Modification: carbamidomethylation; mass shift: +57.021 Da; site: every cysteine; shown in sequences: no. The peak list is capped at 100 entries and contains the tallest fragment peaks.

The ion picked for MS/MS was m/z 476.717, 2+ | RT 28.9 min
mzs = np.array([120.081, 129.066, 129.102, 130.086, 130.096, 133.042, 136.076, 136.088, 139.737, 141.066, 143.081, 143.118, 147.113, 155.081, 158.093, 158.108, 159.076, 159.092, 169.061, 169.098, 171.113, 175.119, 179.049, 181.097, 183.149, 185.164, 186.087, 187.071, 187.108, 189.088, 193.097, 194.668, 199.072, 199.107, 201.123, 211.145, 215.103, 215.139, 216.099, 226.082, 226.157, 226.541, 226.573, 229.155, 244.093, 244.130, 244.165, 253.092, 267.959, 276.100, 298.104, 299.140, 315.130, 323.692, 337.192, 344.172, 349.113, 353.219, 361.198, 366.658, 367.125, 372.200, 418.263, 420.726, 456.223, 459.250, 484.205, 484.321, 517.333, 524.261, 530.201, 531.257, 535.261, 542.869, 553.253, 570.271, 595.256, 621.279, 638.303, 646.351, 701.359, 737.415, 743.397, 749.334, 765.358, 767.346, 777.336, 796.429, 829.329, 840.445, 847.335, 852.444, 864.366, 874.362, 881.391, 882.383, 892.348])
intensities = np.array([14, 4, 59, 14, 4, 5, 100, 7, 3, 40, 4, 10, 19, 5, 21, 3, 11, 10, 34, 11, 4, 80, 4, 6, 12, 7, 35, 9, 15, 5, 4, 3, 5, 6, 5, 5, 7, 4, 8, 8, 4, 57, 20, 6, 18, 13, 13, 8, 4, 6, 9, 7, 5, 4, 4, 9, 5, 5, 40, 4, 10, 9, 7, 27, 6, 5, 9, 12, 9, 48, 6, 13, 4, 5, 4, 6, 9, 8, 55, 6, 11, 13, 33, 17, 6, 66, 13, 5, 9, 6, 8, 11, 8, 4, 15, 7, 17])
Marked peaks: 175.119 -> y1 +R, 361.198 -> y2 +W, 524.261 -> y3 +Y, 638.303 -> y4 +N, 767.346 -> y5 +E, 881.391 -> y6 +N, 186.087 -> b2 +AN, 315.130 -> b3 +E, 344.172 -> y2-NH3, 621.279 -> y4-NH3, 749.334 -> y5-H2O, 864.366 -> y6-NH3, 169.061 -> b2-NH3, 298.104 -> b3-NH3, 158.093 -> a2, 216.099 -> NE-CO internal, 226.082 -> NE-H2O internal, 244.093 -> NE internal, 136.076 -> immonium Y, 159.092 -> immonium W
Proposed peptides:
1) ANENYWR (very high, 99%)
Mods: none | Theoretical neutral mass: 951.4199 Da | Intensity explained: 44% | Backbone bonds with an ion: 6 of 6 | Precursor neutral mass: 951.419 Da | Cleavage: one end was not made by the enzyme

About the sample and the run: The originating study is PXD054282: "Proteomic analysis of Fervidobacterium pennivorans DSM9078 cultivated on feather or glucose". The sample originates from Fervidobacterium pennivorans DSM 9078. Recorded for this sample: strain: DSM 9078; genome: CP003260. The proteins had been digested by trypsin. The instrument used was Orbitrap Exploris 480.